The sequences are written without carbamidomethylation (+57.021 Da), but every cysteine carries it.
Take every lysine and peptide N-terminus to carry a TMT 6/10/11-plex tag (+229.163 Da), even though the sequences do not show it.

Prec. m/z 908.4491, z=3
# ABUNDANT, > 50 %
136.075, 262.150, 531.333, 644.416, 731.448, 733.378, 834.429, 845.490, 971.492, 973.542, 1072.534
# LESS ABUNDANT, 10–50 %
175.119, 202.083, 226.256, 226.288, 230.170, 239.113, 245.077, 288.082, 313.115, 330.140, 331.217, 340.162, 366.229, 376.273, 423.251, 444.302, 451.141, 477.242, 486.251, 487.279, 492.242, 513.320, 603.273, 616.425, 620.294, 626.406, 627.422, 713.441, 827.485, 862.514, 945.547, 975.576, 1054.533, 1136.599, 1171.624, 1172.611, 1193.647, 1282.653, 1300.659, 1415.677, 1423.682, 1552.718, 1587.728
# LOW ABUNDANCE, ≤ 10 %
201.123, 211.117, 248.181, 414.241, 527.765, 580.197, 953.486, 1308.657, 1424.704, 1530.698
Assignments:
- y1+, 175.119
- y2+, 262.150
- y4+, 492.242
- y5+, 620.294
- y6+, 733.378
- y7+, 834.429
- y8+, 971.492
- y8++, 486.251
- y9+, 1072.534
- y10+, 1171.624
- y11+, 1300.659
- y12+, 1415.677
- y13+, 1530.698
- y14+, 1587.728
- b1+, 331.217
- b2+, 444.302
- b3+, 531.333
- b4+, 644.416
- b5+, 731.448
- b6+, 845.490
- b7+, 973.542
- b8+, 1136.599
- b9+, 1193.647
- b10+, 1308.657
- b11+, 1423.682
- b12+, 1552.718
- y5-NH3+, 603.273
- y8-H2O+, 953.486
- y8-H2O++, 477.242
- y9-H2O+, 1054.533
- y9-H2O++, 527.765
- y11-H2O+, 1282.653
- b3-H2O+, 513.320
- b4-H2O+, 626.406
- b5-H2O+, 713.441
- b6-H2O+, 827.485
- a4+, 616.425
- LS internal, 201.123
- SN internal, 202.083
- TH-CO internal, 211.117
- TH internal, 239.113
- DE internal, 245.077
- GDD internal, 288.082
- SNQ internal, 330.140
- THT internal, 340.162
- YGDD internal, 451.141
- imm Y, 136.075
- tag ion, 230.170
Matches:
* TLSISNQYGDDEVTHTLQTESR [99%]
Chemical formula: C111[13C]4H184N31[15N]O44 | Monoisotopic mass: 2722.3249 Da | Cleavages seen: 20 of 21 | Organism: Homo sapiens | Measured neutral mass: 2722.325 Da

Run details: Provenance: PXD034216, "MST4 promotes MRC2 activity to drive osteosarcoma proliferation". Sample source (organism): Homo sapiens. Sample conditions: strain: SaOS-2; material: osteosarcoma cells; tmt mix: MST4 overexpression and empty vector control, three replicates each. Peptides were generated by digestion with trypsin. The instrument was Orbitrap Fusion, and the fragmentation method was HCD.